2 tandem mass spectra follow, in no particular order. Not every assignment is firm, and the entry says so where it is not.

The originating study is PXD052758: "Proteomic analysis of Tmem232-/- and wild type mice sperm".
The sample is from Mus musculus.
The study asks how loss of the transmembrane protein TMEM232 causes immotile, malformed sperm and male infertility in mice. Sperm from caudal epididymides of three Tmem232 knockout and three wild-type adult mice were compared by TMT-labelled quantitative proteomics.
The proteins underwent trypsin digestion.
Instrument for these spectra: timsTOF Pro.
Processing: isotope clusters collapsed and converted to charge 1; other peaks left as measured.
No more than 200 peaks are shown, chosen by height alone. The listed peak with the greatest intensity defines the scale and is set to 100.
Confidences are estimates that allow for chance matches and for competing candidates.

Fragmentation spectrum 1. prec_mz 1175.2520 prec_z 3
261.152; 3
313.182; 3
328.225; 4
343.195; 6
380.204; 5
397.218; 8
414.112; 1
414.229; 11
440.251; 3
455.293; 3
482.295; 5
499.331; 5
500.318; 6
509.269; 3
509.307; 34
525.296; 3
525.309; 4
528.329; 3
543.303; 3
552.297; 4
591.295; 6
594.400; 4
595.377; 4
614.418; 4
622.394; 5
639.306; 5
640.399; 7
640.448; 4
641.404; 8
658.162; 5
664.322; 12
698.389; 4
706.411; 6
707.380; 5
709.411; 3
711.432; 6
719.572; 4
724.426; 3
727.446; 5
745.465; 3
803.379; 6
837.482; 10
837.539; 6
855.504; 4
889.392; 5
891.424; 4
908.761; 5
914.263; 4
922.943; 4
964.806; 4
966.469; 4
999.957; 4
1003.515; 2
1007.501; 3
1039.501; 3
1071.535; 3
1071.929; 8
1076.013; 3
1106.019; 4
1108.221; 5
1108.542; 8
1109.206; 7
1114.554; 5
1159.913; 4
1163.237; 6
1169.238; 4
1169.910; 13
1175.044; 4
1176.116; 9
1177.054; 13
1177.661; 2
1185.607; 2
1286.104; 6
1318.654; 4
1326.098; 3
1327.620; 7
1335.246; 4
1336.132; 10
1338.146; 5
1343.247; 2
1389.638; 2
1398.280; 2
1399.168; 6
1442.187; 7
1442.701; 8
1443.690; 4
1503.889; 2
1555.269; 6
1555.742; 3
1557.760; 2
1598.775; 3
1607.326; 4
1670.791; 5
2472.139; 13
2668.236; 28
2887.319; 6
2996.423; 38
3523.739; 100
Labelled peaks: y2 = 261.152 | b3 = 313.182 | int(TIL) = 328.225 | b4 = 414.229 | b5-H2O = 509.307 | y5 = 591.295 | b6-H2O = 622.394 | b6 = 640.399 | b6 isotope = 641.404 | b7-H2O = 709.411 | b7 = 727.446 | b8-H2O = 837.482 | b8 = 855.504 | y16 2+ = 922.943 | precursor-NH3 3+ = 1169.238 | y20-H2O 2+ = 1177.054 | y22 2+ = 1286.104 | y23-NH3 2+ = 1326.098 | y24-H2O 2+ = 1389.638 | y25 2+ = 1442.187 | y27 2+ = 1555.269 | y15-H2O = 1670.791 | y21 = 2472.139 | y23 = 2668.236 | y26 = 2996.423
Rank 1: ALQTILSQPVTYEAYREC[Carbamidomethyl]TVETAVHASGWNK via the M+1 peak
Match probability: 90%
Mods: carbamidomethylation on C18
From protein: Bcl-2-like protein 13 (Bcl2l13, P59017)

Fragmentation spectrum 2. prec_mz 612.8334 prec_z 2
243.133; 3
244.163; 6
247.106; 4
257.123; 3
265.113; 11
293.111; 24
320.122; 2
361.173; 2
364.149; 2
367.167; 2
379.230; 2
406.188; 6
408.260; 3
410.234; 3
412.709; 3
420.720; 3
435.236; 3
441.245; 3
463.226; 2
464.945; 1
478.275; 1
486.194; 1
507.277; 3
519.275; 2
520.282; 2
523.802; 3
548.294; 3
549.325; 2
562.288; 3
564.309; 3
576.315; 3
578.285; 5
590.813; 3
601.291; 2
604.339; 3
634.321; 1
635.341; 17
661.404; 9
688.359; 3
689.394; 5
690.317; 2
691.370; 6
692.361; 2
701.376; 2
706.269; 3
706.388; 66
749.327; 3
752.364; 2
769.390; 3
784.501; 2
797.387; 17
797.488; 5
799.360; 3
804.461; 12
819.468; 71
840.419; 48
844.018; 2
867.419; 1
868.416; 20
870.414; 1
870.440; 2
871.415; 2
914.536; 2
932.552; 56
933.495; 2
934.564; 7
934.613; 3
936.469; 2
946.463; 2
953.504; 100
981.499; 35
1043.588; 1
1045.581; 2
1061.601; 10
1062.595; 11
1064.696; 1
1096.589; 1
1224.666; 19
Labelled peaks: none
Rank 1: no reliable match